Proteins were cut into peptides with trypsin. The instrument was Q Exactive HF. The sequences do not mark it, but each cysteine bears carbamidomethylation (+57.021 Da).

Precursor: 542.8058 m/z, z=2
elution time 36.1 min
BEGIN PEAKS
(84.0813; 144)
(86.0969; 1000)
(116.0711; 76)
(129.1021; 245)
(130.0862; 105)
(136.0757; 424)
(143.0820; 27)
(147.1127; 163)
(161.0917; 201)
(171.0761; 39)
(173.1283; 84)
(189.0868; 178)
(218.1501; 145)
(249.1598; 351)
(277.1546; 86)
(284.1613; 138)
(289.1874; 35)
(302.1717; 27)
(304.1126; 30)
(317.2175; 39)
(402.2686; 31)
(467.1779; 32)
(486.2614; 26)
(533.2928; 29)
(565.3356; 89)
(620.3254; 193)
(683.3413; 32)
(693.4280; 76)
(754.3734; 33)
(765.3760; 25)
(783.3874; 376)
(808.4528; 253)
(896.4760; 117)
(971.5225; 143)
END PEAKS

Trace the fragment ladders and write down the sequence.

In neutral form, the 2+ precursor at m/z 542.8058 has a mass of 1083.597 Da.

y ladder, read from the C-terminal end, beginning with water plus a proton (19.018):
y1 147.1127: +128.0949 = K
y2 218.1501: +71.0374 = A
y3 289.1874: +71.0373 = A
y4 402.2686: +113.0812 = L/I
y5 565.3356: +163.0670 = Y
y6 693.4280: +128.0924 = K
y7 808.4528: +115.0248 = D
y8 971.5225: +163.0697 = Y
From the final y ion to the full peptide (MH+): 113.08 = L/I

b series | from N-terminus | start H+ (1.007):
b2 277.1546: +276.1473 = a gap (could be L/I + Y, in either order)
b(n) 683.3413: +406.1867 = a gap, left open

Matched to IYDKYLAAK, 1083.596 Da calc. Telling L from I takes more than these masses.

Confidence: confident, 99%
Matched peaks:
86.0969 imm L/I
136.0757 imm Y
249.1598 a2
808.4528 y7
129.1021 y1-H2O
147.1127 y1
218.1501 y2
84.0813 imm K-NH3
971.5225 y8
130.0862 y1-NH3
565.3356 y5
277.1546 b2
693.4280 y6
289.1874 y3
683.3413 b5
402.2686 y4
143.0820 int. AA
486.2614 y8++
Probable co-eluting peptide: TSIYSTDVAK (2+), giving b2 189.0868, b3 302.1717, y3 317.2175, y5 533.2928, y6 620.3254, y7 783.3874, y8 896.4760